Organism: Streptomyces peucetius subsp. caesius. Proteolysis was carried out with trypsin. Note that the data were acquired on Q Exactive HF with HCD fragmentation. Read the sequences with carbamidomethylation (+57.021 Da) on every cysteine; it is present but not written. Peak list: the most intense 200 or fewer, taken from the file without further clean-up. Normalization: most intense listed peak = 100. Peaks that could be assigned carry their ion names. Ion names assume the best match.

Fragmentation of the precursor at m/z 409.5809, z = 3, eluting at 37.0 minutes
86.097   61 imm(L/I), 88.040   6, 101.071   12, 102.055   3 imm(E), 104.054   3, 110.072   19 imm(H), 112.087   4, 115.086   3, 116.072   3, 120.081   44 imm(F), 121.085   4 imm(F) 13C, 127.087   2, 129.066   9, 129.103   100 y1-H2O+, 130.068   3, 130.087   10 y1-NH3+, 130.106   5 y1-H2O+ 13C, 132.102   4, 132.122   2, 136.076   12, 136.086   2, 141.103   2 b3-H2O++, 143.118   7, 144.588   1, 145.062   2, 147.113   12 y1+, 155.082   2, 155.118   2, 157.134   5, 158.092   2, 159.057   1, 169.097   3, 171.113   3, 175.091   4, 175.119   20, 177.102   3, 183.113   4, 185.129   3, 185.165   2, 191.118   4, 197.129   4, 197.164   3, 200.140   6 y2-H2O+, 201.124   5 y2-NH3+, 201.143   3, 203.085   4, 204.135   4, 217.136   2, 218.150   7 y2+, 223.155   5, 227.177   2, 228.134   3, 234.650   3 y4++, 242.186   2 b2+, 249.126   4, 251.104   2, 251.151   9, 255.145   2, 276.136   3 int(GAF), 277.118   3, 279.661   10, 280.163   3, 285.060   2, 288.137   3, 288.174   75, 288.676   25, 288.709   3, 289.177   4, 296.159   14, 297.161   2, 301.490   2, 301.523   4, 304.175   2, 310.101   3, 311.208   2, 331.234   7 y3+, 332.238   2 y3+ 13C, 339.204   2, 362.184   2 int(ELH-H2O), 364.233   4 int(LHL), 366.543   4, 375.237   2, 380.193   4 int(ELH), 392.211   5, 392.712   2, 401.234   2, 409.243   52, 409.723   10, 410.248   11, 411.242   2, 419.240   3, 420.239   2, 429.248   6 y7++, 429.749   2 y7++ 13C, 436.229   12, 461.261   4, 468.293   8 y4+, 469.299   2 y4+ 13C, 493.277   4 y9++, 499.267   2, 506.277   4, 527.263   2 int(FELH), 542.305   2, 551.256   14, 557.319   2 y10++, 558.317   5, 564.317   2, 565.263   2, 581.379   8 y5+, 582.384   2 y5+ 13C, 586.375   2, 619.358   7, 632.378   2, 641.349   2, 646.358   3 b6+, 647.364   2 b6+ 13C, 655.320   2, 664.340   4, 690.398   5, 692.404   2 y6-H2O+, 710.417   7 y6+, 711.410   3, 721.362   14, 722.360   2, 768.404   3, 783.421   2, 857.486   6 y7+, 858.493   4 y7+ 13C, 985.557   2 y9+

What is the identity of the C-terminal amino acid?
That is lysine (K).

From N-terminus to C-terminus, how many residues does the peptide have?
Number of residues: 11.

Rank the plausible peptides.
LKGAFELHLAK
Match confidence: 99%

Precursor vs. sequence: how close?
theoretical_mz=409.5800; error=+2.1 ppm.

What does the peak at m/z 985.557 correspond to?
The signal at m/z 985.557 corresponds to y9+, namely the last 9 residues (GAFELHLAK), charge 1+.

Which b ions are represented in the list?
b2 and b6.